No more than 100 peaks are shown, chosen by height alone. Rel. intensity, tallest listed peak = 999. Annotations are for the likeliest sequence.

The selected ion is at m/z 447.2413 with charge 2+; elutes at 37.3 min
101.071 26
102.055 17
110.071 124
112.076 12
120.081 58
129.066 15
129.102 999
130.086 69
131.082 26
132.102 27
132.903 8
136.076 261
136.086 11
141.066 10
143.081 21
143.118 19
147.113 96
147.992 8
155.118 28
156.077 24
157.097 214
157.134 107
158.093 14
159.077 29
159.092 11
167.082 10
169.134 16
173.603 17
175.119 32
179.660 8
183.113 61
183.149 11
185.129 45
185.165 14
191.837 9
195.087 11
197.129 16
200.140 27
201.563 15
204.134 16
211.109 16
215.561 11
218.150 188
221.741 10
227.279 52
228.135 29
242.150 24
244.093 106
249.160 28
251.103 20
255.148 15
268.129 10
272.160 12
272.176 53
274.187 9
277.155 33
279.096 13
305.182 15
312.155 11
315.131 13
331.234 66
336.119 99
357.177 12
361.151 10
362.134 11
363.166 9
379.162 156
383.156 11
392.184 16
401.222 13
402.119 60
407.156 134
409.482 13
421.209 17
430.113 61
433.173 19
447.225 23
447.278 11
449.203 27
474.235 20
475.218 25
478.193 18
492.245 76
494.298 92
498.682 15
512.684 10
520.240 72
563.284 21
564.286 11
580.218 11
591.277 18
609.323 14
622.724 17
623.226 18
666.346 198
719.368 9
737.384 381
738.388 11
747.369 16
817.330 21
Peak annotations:
101.071 → internal AG-CO
129.066 → internal AG
129.102 → a1
130.086 → y1-NH3
136.076 → imm(Y)
147.113 → y1
157.097 → b1
157.134 → internal IA-CO
185.129 → internal IA
200.140 → a2
218.150 → y2
228.135 → b2
244.093 → internal AGD
249.160 → internal YI-CO
251.103 → internal DY-CO
277.155 → internal YI
279.096 → internal DY
331.234 → y3
336.119 → internal GDY
392.184 → internal DYI
407.156 → internal AGDY
449.203 → internal GDYI
494.298 → y4
609.323 → y5
666.346 → y6
719.368 → y7-H2O
737.384 → y7
738.388 → y7 isotope
747.369 → b7
Peptide: (carb)-IAGDYIAK
Reliability: good, 85%
Also possible: anything else, speculative, 15%
Modifications: carbamylation on the N-terminus
Molecular formula: C40H64N10O13
Theoretical neutral mass: 892.4654 Da
Error: +2.9 ppm
Share of listed intensity explained: 66%
Bonds covered: 7 of 7
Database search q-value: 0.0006
Measured neutral mass: 892.468 Da

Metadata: Cleavage enzyme: trypsin. Ion dissociation was performed by HCD.